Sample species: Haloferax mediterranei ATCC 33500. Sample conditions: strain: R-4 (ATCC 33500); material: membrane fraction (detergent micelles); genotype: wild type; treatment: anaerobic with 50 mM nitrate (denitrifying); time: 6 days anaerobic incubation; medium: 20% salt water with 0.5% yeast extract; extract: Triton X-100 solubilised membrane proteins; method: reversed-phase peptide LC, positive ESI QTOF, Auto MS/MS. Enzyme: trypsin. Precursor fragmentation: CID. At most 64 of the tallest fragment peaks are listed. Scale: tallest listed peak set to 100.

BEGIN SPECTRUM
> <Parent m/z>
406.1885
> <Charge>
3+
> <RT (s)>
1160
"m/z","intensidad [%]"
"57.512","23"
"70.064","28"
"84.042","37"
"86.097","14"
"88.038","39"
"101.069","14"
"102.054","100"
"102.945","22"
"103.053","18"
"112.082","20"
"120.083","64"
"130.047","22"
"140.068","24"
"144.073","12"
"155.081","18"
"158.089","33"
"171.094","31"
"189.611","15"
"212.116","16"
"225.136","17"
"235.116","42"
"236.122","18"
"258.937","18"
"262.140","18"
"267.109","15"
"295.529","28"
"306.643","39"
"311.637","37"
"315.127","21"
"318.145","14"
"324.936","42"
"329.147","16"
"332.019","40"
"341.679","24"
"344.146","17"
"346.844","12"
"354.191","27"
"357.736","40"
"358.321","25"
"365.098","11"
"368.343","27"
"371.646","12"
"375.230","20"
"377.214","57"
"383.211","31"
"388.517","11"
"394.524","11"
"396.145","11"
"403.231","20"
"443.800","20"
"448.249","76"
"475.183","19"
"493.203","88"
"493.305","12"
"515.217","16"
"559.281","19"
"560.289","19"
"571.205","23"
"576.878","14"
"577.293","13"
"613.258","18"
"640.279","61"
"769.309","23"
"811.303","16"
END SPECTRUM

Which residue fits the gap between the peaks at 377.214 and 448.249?
Delta = 71.035; match: alanine (A) (residue mass 71.037).

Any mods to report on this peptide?
No reportable modification.

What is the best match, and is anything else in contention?
PHEEFEATTR
Probability correct: 90%
Other contenders: -

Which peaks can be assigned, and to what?
377.214: y3; 448.249: y4; 577.293: y5; 235.116: b2; 493.203: b4; 640.279: b5; 769.309: b6; 559.281: y5-18; 311.637: b5-18^2+; 70.064: imm P; 102.054: imm E; 120.083: imm F

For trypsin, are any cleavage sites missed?
Missed cleavages: none.

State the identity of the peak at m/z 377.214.
For m/z 377.214, the assignment is y3: the last 3 residues (TTR), charge 1+.

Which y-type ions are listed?
y3, y4 and y5.